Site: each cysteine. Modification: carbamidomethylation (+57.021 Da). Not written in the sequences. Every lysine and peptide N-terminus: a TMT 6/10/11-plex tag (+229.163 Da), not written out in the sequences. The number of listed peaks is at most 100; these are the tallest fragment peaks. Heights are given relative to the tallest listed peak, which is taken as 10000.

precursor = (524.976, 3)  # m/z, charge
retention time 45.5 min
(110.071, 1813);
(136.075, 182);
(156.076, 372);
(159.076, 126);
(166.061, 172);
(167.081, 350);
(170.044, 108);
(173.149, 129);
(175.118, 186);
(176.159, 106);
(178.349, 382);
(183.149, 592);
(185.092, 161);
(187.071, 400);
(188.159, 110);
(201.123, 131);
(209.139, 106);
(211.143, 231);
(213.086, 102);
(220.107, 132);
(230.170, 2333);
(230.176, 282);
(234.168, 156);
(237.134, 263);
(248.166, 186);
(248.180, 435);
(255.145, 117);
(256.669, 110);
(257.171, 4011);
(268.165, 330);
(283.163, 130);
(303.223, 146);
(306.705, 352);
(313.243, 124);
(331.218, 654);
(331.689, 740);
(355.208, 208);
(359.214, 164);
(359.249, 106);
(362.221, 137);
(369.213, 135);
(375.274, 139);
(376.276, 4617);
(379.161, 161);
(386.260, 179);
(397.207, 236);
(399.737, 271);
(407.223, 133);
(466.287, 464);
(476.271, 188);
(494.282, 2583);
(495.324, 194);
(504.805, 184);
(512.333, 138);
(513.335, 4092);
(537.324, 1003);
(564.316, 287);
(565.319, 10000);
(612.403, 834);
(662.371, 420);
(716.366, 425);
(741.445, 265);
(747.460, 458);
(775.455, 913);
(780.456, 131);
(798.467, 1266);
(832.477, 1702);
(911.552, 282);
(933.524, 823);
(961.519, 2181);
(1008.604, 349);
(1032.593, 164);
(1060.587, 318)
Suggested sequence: TYAPIGEVHK
Match probability: 99%
Not ruled out: n/a
Formula: C67[13C]8H119N15[15N]2O19
Theoretical neutral mass: 1571.9077 Da
Cleavages seen: 9 of 9
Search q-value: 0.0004
Protein: Sarcoplasmic/endoplasmic reticulum calcium ATPase 2 (ATP2A2, P16615)
Taxon: Homo sapiens
Observed mass: 1571.906 Da
Cleavage: one end was not made by the enzyme
Annotation: imm H at 110.071; imm Y at 136.075; internal-GE-28 at 159.076; internal-PI-28 at 183.149; internal-GE at 187.071; internal-VH-28 at 209.139; internal-PI at 211.143; intact tag at 230.170; internal-VH at 237.134; y2^2 at 257.171; internal-PIG at 268.165; a1 at 303.223; y3^2 at 306.705; b1 at 331.218; y1-17 at 359.249; y4-18^2 at 362.221; y1 at 376.276; internal-PIGE at 397.207; y5^2 at 399.737; a2 at 466.287; b2-18 at 476.271; b2 at 494.282; y2-18 at 495.324; y7^2 at 504.805; y2 at 513.335; a3 at 537.324; b3 at 565.319; y3 at 612.403; b4 at 662.371; y4 at 741.445; a5 at 747.460; b5 at 775.455; y5-18 at 780.456; y5 at 798.467; b6 at 832.477; y6 at 911.552; a7 at 933.524; b7 at 961.519; y7 at 1008.604; a8 at 1032.593; b8 at 1060.587

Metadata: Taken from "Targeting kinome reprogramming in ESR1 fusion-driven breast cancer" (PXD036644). Species listed for the study: Homo sapiens and Mus musculus. Experimental condition: material: patient-derived xenograft tumor; clinical group: ER-positive breast cancer; fraction: 04. Proteolysis was carried out with trypsin. Tandem mass spectra were obtained on LTQ Orbitrap by means of HCD fragmentation.